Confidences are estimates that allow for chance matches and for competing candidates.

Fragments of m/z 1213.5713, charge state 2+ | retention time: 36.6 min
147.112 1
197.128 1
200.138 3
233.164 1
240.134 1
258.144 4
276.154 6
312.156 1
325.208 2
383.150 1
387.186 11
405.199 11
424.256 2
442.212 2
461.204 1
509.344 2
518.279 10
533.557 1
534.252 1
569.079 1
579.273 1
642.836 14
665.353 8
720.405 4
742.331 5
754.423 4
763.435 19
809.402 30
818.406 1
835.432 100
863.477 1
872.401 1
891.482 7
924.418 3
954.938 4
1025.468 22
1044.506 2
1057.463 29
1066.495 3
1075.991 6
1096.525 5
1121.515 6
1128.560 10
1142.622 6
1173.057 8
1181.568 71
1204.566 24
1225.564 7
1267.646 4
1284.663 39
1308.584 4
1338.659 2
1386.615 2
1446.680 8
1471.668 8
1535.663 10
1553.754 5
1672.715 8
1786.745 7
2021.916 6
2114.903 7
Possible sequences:
  IAKPVMNHYM[Oxidation]EATDGSFIEEK [firm]
Monoisotopic mass: 2425.1294 Da
Mass error: -0.6 ppm
Intensity explained: 56%
Precursor neutral mass: 2425.128 Da
Residues whose order the peaks leave open: I1-A2, P4-V5, Y9-M10, G15-S16
Ions assigned:
147.112 → y1
276.154 → y2
405.199 → y3
518.279 → y4
665.353 → y5
809.402 → y7
924.418 → y8
1025.468 → y9
1096.525 → y10
1225.564 → y11
1535.663 → y13
1672.715 → y14
1786.745 → y15
1057.463 → y18^2
1121.515 → y19^2
509.344 → b5
754.423 → b7
891.482 → b8
954.938 → b17^2
2021.916 → b18
1075.991 → b19^2
258.144 → y2-H2O
387.186 → y3-H2O
1308.584 → y12-CH4SO
872.401 → b16-H2O^2
1181.568 → precursor-CH4SO^2
1204.566 → precursor-H2O^2
197.128 → internal PV
200.138 → internal AK
383.150 → internal MNH
442.212 → internal PVMN
579.273 → internal PVMNH
742.331 → internal PVMNHY

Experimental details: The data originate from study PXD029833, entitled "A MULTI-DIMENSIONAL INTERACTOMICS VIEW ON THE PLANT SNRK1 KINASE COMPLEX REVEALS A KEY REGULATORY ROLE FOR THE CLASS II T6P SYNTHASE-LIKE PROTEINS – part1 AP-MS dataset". The analysed material came from Arabidopsis thaliana. The proteins had been digested by trypsin.